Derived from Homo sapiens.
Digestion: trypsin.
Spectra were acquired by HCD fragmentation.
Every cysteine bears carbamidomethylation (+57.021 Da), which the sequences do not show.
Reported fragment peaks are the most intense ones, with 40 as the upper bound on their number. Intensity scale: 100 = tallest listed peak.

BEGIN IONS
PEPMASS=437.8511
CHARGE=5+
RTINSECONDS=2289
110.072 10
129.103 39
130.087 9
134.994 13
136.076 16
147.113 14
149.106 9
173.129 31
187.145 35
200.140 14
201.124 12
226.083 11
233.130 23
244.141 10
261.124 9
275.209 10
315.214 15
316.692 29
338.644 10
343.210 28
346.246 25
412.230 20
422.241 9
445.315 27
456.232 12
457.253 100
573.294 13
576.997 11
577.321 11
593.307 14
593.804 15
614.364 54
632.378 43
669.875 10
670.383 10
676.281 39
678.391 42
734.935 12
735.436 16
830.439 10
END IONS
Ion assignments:
457.253 → b4
614.364 → y11++
678.391 → y12++
129.103 → y1-H2O
343.210 → b3
445.315 → y4
346.246 → y3
233.130 → int. PY-CO
735.436 → y13++ 13C
136.076 → Imm-Y
315.214 → a3
147.113 → y1
200.140 → int. AK
734.935 → y13++
576.997 → y15+++
244.141 → b2
275.209 → y2
670.383 → y12-NH3++ 13C
669.875 → y12-NH3++
261.124 → int. PY
130.087 → y1-NH3
Candidate: RSVNPYLQGQRLDNVVAKK
Probability correct: 99%
Mods: none
Elemental formula: C95H161N31O28
Calculated monoisotopic mass: 2184.2127 Da
Matched intensity: 59%
From protein: Neuroendocrine protein 7B2 (SCG5, P05408)
Order not fixed by the main ion series: R1-S2, P5-Y6, G9-V15